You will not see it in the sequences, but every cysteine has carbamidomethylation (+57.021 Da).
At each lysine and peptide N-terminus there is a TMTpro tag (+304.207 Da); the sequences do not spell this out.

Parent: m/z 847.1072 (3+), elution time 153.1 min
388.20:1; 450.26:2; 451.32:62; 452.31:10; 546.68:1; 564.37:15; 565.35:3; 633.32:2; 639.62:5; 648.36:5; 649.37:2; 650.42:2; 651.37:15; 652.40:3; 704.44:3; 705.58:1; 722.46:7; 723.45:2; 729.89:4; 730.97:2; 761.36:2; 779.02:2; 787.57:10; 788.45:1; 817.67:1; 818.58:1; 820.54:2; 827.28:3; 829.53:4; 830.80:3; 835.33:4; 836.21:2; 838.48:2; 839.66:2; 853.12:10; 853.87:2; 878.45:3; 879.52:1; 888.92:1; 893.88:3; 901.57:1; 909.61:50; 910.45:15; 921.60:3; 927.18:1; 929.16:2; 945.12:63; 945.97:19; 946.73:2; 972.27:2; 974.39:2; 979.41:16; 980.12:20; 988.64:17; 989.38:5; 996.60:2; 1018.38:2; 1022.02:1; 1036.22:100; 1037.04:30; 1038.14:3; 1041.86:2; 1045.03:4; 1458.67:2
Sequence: VEDLCCTLYDMLASIK (confident, 99%)
Molecular formula: C98[13C]14H185N21[15N]4O34S3
Mass error: -1.2 ppm
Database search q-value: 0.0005
From protein: Activating signal cointegrator 1 complex subunit 3 (ASCC3, Q8N3C0)
Location: 244-259
Taxon: Homo sapiens
Residues whose order the peaks leave open: V1-D3, L4-C5, C6-D10
What each peak is: 1036.22 -> b15-H2O++ | 945.12 -> b13++ | 451.32 -> y1 | 909.61 -> b12++ | 988.64 -> b14++ | 979.41 -> b14-H2O++ | 564.37 -> y2 | 651.37 -> y3 | 787.57 -> b10++ | 853.12 -> b11++ | 452.31 -> y1 13C | 722.46 -> y4 | 648.36 -> b3 | 1045.03 -> b15++ | 704.44 -> y4-H2O | 921.60 -> b5 | 652.40 -> y3 13C | 565.35 -> y2 13C | 723.45 -> y4 13C | 649.37 -> b3 13C | 705.58 -> y4-H2O 13C

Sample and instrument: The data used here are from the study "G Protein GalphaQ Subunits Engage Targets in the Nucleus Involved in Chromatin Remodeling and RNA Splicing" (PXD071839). The sample is from Homo sapiens. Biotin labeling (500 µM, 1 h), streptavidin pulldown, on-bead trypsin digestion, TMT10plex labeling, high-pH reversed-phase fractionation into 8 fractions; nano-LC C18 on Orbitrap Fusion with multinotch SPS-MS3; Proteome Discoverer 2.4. Experimental condition: strain: HEK293A; material: cells; extract: streptavidin pulldown of biotinylated proteins; multiplexed conditions: Galphaq(Q209L)-TurboID, Galphaq(wild type)-TurboID, TurboID-CaaX control. Enzyme used for proteolysis: trypsin. Run on Orbitrap Fusion, fragmented with CID. The fragment scans are low resolution (about ±0.5 m/z).